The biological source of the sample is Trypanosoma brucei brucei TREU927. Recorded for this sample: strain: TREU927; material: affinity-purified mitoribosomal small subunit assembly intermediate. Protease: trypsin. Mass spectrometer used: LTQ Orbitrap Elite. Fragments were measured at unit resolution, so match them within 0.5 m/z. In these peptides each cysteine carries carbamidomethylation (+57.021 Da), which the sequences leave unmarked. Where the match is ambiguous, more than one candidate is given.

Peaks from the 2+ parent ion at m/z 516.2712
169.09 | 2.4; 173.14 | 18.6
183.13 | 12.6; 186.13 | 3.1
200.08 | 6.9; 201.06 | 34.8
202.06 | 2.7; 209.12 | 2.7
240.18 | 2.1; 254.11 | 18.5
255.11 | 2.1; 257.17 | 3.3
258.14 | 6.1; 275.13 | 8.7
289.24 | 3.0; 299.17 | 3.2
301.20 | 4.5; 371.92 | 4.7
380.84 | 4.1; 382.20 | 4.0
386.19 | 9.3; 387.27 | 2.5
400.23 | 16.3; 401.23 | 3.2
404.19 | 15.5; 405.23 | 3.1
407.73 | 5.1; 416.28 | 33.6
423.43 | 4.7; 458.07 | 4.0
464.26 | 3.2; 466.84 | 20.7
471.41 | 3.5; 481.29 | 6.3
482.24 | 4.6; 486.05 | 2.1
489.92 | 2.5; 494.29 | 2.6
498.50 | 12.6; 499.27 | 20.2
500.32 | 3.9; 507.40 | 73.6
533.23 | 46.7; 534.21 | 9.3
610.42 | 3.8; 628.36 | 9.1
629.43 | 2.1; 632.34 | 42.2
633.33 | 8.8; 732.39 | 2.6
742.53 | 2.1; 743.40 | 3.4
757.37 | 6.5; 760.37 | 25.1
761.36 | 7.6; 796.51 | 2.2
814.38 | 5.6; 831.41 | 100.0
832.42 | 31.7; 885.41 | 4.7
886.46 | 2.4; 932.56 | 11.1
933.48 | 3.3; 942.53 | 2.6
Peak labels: 173.14 (a2), 183.13 (b2-H2O), 201.06 (b2), 254.11 (b3-H2O), 257.17 (y2-H2O), 275.13 (y2), 382.20 (b4-H2O), 386.19 (y3-H2O), 400.23 (b4), 401.23 (b4 isotope), 404.19 (y3), 405.23 (y3 isotope), 416.28 (y7++), 466.84 (y8++), 481.29 (b5-H2O), 499.27 (b5), 500.32 (b5 isotope), 507.40 (parent-H2O++), 533.23 (y4), 534.21 (y4 isotope), 628.36 (b6), 629.43 (b6 isotope), 632.34 (y5), 633.33 (y5 isotope), 743.40 (y6-NH3), 757.37 (b7), 760.37 (y6), 761.36 (y6 isotope), 814.38 (y7-NH3), 831.41 (y7), 832.42 (y7 isotope), 885.41 (b8), 886.46 (b8 isotope), 932.56 (y8), 933.48 (y8 isotope)
Putative IDs:
#1 VTAQVEEQK | almost certain, 99%
Modifications: none | Elemental formula: C43H74N12O17 | Monoisotopic mass: 1030.5295 Da | Mass error: -1.6 ppm | Intensity explained: 85% | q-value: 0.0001 | Precursor neutral mass: 1030.528 Da